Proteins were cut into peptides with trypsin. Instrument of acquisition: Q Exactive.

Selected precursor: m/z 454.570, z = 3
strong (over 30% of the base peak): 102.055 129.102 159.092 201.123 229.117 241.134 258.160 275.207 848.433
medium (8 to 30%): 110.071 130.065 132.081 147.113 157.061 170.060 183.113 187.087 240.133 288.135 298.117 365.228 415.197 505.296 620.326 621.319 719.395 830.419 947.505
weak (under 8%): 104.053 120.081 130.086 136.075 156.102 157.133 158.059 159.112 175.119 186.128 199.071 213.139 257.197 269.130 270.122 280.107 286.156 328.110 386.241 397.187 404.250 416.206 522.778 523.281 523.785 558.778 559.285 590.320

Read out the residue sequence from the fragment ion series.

Given a precursor m/z of 454.570 and a charge of 3+, the neutral mass equals 1360.688 Da.

y series read C-terminus first; origin at water plus a proton (19.018):
y1 147.113: +128.095 = K
y2 275.207: +128.094 = K
y3 404.250: +129.043 = E
y4 505.296: +101.046 = T
y5 620.326: +115.030 = D
y6 719.395: +99.069 = V
y7 848.433: +129.038 = E
y8 947.505: +99.072 = V
Mass difference, last y ion to MH+: 414.19 = residues left unassigned

b series from the N-terminal end, starting value H+ (1.007):
b2 229.117: +228.110 = a gap consistent with D + L/I, or E + V, or M + P
b3 415.197: +186.080 = W

So far the sequence reads <228.110>WVEVDTEKK, with masses in place of the unread parts.

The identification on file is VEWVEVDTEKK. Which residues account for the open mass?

228.110 = VE (calculated 228.111)
Calculated mass 1360.687 Da; observed 1360.688 Da.

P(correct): 99%
Annotation:
* 102.055 = immonium E
* 129.102 = y(1)-H2O
* 130.086 = y(1)-NH3
* 147.113 = y(1)
* 159.092 = immonium W
* 201.123 = a(2)
* 229.117 = b(2)
* 257.197 = y(2)-H2O
* 258.160 = int(WV-CO)
* 275.207 = y(2)
* 286.156 = int(WV)
* 386.241 = y(3)-H2O
* 397.187 = b(3)-H2O
* 404.250 = y(3)
* 415.197 = b(3)
* 416.206 = y(7)-NH3^2
* 505.296 = y(4)
* 558.778 = y(9)-NH3^2
* 620.326 = y(5)
* 719.395 = y(6)
* 830.419 = y(7)-H2O
* 848.433 = y(7)
* 947.505 = y(8)